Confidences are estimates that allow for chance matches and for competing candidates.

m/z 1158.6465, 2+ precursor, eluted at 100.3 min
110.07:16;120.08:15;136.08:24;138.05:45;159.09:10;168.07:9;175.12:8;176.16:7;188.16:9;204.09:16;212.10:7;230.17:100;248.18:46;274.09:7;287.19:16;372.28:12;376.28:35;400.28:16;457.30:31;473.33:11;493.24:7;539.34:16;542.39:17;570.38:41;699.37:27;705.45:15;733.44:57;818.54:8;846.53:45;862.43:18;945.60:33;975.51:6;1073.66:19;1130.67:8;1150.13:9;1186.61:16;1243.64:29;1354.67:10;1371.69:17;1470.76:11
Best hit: [TMT6plex]-GLGLYLVQGPNLYC[Carbamidomethyl]YK[TMT6plex] (confidence 99%)
PTMs: a TMT 6/10/11-plex tag on the N-terminus, carbamidomethylation on C14 and a TMT 6/10/11-plex tag on K16
Precursor mass error: +1.3 ppm
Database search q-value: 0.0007
From protein: Hemopexin (HPX, Q3SZV7)
Location: 415-430
Neutral mass: 2315.278 Da
Cleavage: one end was not made by the enzyme
Assignments: 230.17 (whole tag) | 733.44 (b5) | 846.53 (b6) | 570.38 (b4) | 376.28 (y1) | 945.60 (b7) | 457.30 (b3) | 1243.64 (y8) | 699.37 (y3) | 136.08 (imm(Y)) | 1073.66 (b8) | 862.43 (y4) | 1371.69 (y9) | 542.39 (a4) | 287.19 (b1) | 1186.61 (y7) | 539.34 (y2) | 400.28 (b2) | 705.45 (a5) | 372.28 (a2) | 1470.76 (y10) | 1354.67 (y9-NH3) | 1150.13 (precursor-NH3^2) | 1130.67 (b9) | 212.10 (PN internal) | 975.51 (y5)

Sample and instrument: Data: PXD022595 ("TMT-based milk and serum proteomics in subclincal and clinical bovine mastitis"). The specimen is from Bos taurus. Recorded for this sample: material: serum. The peptides come from proteins digested with trypsin. Instrument used: Q Exactive.